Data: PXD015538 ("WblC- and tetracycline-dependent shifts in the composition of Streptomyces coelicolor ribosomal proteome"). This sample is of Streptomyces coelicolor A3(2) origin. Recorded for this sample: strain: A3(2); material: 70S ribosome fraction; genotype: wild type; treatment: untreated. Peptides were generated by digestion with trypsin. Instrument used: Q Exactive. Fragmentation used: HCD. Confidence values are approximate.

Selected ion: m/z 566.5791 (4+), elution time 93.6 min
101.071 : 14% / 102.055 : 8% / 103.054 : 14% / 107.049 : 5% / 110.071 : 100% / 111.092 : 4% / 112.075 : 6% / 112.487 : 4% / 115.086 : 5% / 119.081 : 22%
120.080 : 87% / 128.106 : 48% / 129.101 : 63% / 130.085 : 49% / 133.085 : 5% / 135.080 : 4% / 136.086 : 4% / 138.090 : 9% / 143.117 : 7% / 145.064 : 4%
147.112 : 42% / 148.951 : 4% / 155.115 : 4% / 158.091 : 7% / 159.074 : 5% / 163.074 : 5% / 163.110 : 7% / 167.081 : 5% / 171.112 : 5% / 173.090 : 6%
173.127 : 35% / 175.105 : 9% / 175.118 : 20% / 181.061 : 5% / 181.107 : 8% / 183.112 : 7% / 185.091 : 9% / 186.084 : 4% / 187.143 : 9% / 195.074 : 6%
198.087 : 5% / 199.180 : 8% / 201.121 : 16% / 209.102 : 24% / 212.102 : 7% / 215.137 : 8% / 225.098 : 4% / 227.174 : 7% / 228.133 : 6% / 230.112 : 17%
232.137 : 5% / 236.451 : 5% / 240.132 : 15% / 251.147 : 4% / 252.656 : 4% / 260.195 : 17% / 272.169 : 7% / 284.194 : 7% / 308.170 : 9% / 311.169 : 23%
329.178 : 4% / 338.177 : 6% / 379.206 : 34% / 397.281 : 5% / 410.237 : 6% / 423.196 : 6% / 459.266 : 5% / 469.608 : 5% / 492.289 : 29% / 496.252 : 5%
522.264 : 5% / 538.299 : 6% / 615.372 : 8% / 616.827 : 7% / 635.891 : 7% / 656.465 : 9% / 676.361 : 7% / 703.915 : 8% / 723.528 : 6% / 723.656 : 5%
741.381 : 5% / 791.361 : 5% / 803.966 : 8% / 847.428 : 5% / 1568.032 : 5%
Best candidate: VTTQNLTVHAVDAEKGLLLIK, 90%
Modifications: none; Molecular formula: C101H175N27O31; Calculated mass: 2262.2947 Da; Error: -3.3 ppm; Share of listed intensity explained: 42%; Cleavages seen: 7 of 20; Neutral mass: 2262.287 Da
Identified fragments: 101.071 is imm Q, 102.055 is imm E, 110.071 is imm H, 129.101 is y1-H2O+, 130.085 is y1-NH3+, 147.112 is y1+, 173.127 is a2+, 183.112 is b2-H2O+, 187.143 is y3++, 201.121 is b2+, 260.195 is y2+, 284.194 is int. GLL, 308.170 is int. VHA, 311.169 is int. NLT-H2O, 329.178 is int. NLT, 338.177 is int. TVH, 423.196 is int. HAVD, 469.608 is y13+++, 656.465 is y6+, 703.915 is y13++, 741.381 is b7-NH3+, 803.966 is y15++